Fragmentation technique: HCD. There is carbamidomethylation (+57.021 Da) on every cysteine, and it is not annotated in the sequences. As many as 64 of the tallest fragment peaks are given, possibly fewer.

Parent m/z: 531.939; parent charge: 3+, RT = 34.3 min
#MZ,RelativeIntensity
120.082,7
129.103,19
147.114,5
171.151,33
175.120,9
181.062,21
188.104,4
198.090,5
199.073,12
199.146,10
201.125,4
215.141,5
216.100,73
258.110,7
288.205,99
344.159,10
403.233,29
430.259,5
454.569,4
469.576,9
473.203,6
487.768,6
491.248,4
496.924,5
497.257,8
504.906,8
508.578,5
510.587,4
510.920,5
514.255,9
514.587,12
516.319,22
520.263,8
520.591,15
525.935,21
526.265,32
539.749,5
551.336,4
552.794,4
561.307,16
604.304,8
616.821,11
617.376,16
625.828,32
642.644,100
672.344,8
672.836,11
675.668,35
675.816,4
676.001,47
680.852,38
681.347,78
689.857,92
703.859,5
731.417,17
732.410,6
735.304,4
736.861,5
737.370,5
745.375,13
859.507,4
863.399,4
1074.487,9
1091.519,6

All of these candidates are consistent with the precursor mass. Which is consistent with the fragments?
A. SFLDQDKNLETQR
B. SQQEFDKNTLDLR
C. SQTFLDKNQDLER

Option B, SQQEFDKNTLDLR. b and y ions matched to peaks: 1 for A, 17 for B and 3 for C.

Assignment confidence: high
Fragment matches: y1 at 175.12; y2 at 288.21; y3 at 403.23; y4 at 516.32; y6 at 731.42; y7 at 859.51; y7++ at 430.26; y8++ at 487.77; y9++ at 561.31; y10++ at 625.83; y11++ at 689.86; b2 at 216.10; b3 at 344.16; b4 at 473.20; b6 at 735.30; b7 at 863.40; b9++ at 539.75; y9-NH3++ at 552.79; y10-H2O++ at 616.82; y11-H2O++ at 680.85; y11-NH3++ at 681.35; y12-NH3++ at 745.38; b2-H2O at 198.09; b2-NH3 at 199.07; a2 at 188.10; p-H2O+++ at 525.94; p-NH3+++ at 526.27; int(TL) at 215.14; int(QE) at 258.11; imm(F) at 120.08